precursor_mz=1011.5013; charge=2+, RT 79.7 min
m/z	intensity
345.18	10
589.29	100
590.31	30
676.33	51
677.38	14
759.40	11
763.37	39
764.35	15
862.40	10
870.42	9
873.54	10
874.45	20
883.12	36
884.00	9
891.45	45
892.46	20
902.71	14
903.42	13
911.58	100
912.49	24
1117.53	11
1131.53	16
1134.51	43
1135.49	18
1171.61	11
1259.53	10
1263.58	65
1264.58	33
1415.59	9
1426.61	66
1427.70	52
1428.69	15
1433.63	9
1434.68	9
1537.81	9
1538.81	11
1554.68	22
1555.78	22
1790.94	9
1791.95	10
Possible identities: {"SLGPIQYEQDQSSPFLGR": 0.99}
Mods: none
Calculated monoisotopic mass: 2020.9854 Da
Precursor error: +1.3 ppm
Matched intensity: 88%
Backbone bonds with an ion: 12 of 17
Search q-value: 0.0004
Protein match: ATP-dependent zinc metalloprotease FtsH (ftsH, Q601M7)
Position in protein: 588-605
Protein's organism: Mesomycoplasma hyopneumoniae
Neutral mass: 2020.988 Da
Specificity: one end was not made by the enzyme
Order not shown by the fragments: S1-L2, P4-I5, Q9-D10, P14-F15, G17-R18
Peak assignments: 911.58 [y16++], 589.29 [y5], 1426.61 [y12], 1263.58 [y11], 1427.70 [y12 iso1], 676.33 [y6], 891.45 [y8], 1134.51 [y10], 763.37 [y7], 883.12 [y15++], 1264.58 [y11 iso1], 590.31 [y5 iso1], 1554.68 [y13], 1555.78 [y13 iso1], 874.45 [y8-NH3], 892.46 [y8 iso1], 1135.49 [y10 iso1], 1131.53 [b10], 764.35 [y7 iso1], 677.38 [y6 iso1], 759.40 [b7], 1117.53 [y10-NH3], 345.18 [y3], 1791.95 [b16 iso1], 1259.53 [b11], 1433.63 [b13], 870.42 [b8-H2O], 1415.59 [b13-H2O], 1790.94 [b16], 1434.68 [b13 iso1]

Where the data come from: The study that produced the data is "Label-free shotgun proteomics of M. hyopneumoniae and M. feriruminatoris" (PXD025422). Organisms in this study: Mesomycoplasma hyopneumoniae 232 and Mycoplasma feriruminatoris. Sample details: strain: 232; material: cells; medium: Hayflick medium without glucose with 0.5% sodium pyruvate; time: 48 h growth. Digestion was done with trypsin. Mass spectrometer LTQ Orbitrap Velos, fragmentation CID. Fragments were measured at unit resolution, so match them within 0.5 m/z.